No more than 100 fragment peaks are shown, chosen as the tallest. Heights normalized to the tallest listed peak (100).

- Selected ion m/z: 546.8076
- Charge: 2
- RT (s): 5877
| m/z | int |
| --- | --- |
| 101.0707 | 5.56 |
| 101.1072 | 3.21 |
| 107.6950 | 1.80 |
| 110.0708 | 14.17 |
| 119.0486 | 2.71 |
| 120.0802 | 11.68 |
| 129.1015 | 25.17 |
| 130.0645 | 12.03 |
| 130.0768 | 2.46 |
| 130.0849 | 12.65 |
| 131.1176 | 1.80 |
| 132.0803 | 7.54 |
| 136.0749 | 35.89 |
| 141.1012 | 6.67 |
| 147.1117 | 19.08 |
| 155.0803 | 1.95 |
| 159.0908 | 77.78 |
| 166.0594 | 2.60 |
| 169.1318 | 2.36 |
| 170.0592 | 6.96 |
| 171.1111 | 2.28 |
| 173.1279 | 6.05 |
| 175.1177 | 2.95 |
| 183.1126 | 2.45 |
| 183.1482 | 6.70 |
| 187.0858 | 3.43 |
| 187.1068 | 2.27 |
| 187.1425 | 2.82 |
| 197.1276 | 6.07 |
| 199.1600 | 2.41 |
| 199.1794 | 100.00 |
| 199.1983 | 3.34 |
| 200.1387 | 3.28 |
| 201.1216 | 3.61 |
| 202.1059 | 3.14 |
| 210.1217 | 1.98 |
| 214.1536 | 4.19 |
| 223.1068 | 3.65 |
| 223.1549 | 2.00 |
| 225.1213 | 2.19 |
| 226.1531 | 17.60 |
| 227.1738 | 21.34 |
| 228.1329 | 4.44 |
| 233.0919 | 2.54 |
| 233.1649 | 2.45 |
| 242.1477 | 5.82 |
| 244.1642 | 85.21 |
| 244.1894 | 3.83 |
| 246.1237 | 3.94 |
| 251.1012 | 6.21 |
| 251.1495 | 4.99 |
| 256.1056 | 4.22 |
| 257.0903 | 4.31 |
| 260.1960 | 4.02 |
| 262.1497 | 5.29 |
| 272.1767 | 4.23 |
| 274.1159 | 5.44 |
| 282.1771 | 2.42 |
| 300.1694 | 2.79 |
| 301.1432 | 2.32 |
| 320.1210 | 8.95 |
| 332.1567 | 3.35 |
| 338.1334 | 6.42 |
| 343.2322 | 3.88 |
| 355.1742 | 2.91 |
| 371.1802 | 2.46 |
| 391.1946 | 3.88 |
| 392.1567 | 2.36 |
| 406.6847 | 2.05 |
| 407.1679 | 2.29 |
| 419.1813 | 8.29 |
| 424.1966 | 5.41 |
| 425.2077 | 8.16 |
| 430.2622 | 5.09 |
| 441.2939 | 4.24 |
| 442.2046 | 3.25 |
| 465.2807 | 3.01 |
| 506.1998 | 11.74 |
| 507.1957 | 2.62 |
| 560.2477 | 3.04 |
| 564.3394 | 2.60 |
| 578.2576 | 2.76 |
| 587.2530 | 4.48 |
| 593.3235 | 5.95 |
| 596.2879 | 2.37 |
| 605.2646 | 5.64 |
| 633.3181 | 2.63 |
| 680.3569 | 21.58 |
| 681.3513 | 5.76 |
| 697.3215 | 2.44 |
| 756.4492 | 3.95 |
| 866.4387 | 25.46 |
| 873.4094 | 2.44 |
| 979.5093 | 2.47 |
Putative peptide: LLWSYSVPK, probability 0.99
Chemical formula: C54H81N11O13
Calculated monoisotopic mass: 1091.6015 Da
Explained intensity: 66%
Bonds covered: 8 of 8
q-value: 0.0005
Source protein: Rho family guanine nucleotide exchange factor (DASC09_039050, A0AAV5QNT5)
Position in protein: 543-551
Observed mass: 1091.601 Da
Fragment assignments:
101.1072  immonium K
129.1015  y1-H2O
130.0849  y1-NH3
136.0749  immonium Y
147.1117  y1
159.0908  immonium W
169.1318  int VP-CO
187.1068  int SV
197.1276  int VP
199.1794  a2
223.1068  int SY-CO
226.1531  y2-H2O
227.1738  b2
233.0919  int SY-H2O
244.1642  y2
246.1237  int WS-CO
251.1012  int SY
256.1056  int WS-H2O
274.1159  int WS
300.1694  int LW
320.1210  int SYS-H2O
338.1334  int SYS
343.2322  y3
425.2077  y7-NH3++
430.2622  y4
593.3235  y5
680.3569  y6
866.4387  y7
979.5093  y8

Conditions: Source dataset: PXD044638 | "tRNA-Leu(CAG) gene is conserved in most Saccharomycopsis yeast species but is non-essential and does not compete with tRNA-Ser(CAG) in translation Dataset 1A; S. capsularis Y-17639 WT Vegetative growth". Material from Saccharomycopsis capsularis was analysed. Recorded for this sample: strain: NRRL Y-17639; genotype: wild type; material: cells; medium: YPD agar; time: vegetative growth, 3 days. Peptides were generated by digestion with trypsin. Instrument: Q Exactive (fragmentation by HCD).